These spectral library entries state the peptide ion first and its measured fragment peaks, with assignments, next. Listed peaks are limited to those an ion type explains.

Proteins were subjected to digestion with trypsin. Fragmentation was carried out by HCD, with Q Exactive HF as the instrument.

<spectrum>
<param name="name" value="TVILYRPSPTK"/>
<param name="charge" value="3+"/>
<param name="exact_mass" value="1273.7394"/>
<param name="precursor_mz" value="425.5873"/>
<mz>129.10 130.09 136.08 147.11 173.13 183.11 199.18 201.12 227.18 248.16 286.14 314.21 345.21 481.28 504.26 529.30 537.82 546.34 830.45 831.44 848.46 961.55</mz>
<i>197 145 350 179 1000 19 149 137 41 18 16 18 48 167 19 41 223 39 25 29 212 182</i>
<assignment>"y1-H2O" "y1-NH3" "Y immonium" "y1" "a2" "b2-H2O" "internal IL-CO" "b2" "internal IL" "y2" "internal SPT" "b3" "y3" "y8(2+)" "internal YRPS" "y5" "y9(2+)" "internal ILYR" "y7-H2O" "y7-NH3" "y7" "y8"</assignment>
</spectrum>
Conf.: 0.99

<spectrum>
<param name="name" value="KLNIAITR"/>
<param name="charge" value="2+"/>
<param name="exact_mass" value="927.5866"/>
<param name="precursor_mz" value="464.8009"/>
<mz>101.11 158.09 175.12 214.19 224.18 225.16 226.15 242.19 259.14 276.17 299.17 338.22 339.20 341.22 356.23 372.22 389.25 412.25 443.26 456.29 460.29 573.37 670.39 687.42 800.50</mz>
<i>47 47 230 25 87 59 46 112 84 55 42 44 65 39 54 35 72 42 21 105 386 242 85 1000 600</i>
<assignment>"a1" "y1-NH3" "y1" "a2" "b2-H2O" "b2-NH3" "b4-H2O(2+)" "b2" "y2-NH3" "y2" "internal NIA" "b3-H2O" "b3-NH3" "internal LNI" "b3" "y3-NH3" "y3" "internal LNIA" "y4-NH3" "prec-NH3(2+)" "y4" "y5" "y6-NH3" "y6" "y7"</assignment>
</spectrum>
Conf.: 0.99